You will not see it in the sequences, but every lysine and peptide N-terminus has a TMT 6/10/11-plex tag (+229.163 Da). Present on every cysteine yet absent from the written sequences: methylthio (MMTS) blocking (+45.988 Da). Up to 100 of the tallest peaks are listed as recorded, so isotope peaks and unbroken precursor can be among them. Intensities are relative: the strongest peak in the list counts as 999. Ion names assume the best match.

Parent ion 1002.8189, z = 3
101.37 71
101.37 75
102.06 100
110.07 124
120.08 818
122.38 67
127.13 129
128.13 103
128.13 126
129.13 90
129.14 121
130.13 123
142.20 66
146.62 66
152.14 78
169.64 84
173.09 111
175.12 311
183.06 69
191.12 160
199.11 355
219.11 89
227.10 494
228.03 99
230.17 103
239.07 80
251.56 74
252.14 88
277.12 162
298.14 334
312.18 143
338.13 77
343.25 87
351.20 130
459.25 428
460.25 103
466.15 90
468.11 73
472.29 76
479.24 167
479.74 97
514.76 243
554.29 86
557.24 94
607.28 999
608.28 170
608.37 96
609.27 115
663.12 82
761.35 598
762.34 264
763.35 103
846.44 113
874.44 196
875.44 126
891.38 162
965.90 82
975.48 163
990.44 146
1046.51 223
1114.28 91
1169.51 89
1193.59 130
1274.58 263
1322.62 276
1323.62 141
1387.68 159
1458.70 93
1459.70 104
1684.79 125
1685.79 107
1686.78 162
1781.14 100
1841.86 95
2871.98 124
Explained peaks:
- y1, 175.12
- y2, 312.18
- y3, 459.25
- y6, 762.34
- y7, 891.38
- y8, 990.44
- y11, 1274.58
- y12, 1387.68
- y13, 1458.70
- y15, 1684.79
- b1, 343.25
- b3, 607.28
- b5, 761.35
- b6, 874.44
- b7, 975.48
- b8, 1046.51
- b9, 1193.59
- b10, 1322.62
- y4-17, 557.24
- a6, 846.44
- internal TA, 173.09
- internal AF-28, 191.12
- internal EP-28, 199.11
- internal AF, 219.11
- internal EP, 227.10
- internal FE, 277.12
- internal PEA, 298.14
- imm E, 102.06
- imm H, 110.07
- imm F, 120.08
- cleaved tag, 230.17
- reporter ion, 127.13
- reporter ion, 128.13
- reporter ion, 128.13
- reporter ion, 129.13
- reporter ion, 129.14
- reporter ion, 130.13
- y3 M+1, 460.25
- b3 M+1, 608.28
- y6 M+1, 763.35
- b6 M+1, 875.44
- b10 M+1, 1323.62
- y13 M+1, 1459.70
- y15 M+1, 1685.79
- y15 M+2, 1686.78
Best hit: ICDPGLTAFEPEALGNLVEGMDFHR [very high, 99%]
Chemical formula: C129[13C]4H205N32[15N]O40S3
Precursor error: +2.0 ppm
Cleavages seen: 17 of 24
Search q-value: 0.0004
Protein: Calcium/calmodulin-dependent protein kinase type II subunit delta (CAMK2D, O77708)
Protein positions: 406-430
Measured neutral mass: 3005.435 Da
Order not shown by the fragments: C2-D3, P4-G5, P11-E12, G15-L17, G20-D22

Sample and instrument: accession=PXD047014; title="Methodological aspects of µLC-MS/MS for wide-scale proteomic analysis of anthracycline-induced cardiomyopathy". Organism(s): Oryctolagus cuniculus. Conditions of this sample: strain: New Zealand White; material: left ventricular myocardium; tmt channels: daunorubicin-treated and saline control, 3 animals each. Digestion was done with trypsin. How were the spectra acquired? On Q Exactive, using HCD.